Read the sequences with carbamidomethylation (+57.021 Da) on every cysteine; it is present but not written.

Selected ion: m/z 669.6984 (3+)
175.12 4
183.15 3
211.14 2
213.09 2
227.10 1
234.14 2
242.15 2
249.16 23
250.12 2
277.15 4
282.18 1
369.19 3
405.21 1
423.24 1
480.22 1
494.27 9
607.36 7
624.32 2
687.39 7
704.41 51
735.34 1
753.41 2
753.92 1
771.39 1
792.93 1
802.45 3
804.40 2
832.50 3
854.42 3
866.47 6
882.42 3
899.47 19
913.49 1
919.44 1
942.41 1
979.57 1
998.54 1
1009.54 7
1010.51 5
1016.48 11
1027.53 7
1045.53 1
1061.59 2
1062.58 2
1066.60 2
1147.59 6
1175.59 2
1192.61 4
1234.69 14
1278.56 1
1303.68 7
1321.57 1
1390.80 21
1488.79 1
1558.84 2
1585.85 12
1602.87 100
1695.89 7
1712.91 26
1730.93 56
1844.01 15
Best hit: YIQPDRPASFKPLATFR 0.99
PTMs: none
Theoretical neutral mass: 2006.0738 Da
Explained intensity: 81%
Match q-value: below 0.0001
Protein match: Protein FAM154B (g.17427, A0A1B6FNK7)
Protein positions: 31-47
Neutral mass: 2006.073 Da
Annotated peaks: 175.12 [y1]; 183.15 [internal PL-CO]; 211.14 [internal PL]; 213.09 [internal PD]; 242.15 [internal IQ]; 249.16 [a2]; 277.15 [b2]; 282.18 [internal PLA]; 369.19 [internal PDR]; 405.21 [b3]; 423.24 [y3]; 494.27 [y4]; 607.36 [y5]; 687.39 [y6-NH3]; 704.41 [y6]; 753.41 [y13(2+)]; 792.93 [b14(2+)]; 832.50 [y7]; 979.57 [y8]; 1010.51 [b9-H2O]; 1066.60 [y9]; 1147.59 [a10]; 1175.59 [b10]; 1234.69 [y11]; 1303.68 [b11]; 1390.80 [y12]; 1488.79 [y13-NH3]; 1585.85 [y14-NH3]; 1602.87 [y14]; 1712.91 [y15-H2O]; 1730.93 [y15]; 1844.01 [y16]

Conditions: Sample conditions: organism: Cuerna striata; material: spermatostyles (pooled from several males); extract: SDS-PAGE gel slice, in-gel tryptic digest; fraction: gel slice 2. Protease for the digest: trypsin. Data acquired on Orbitrap Fusion Lumos.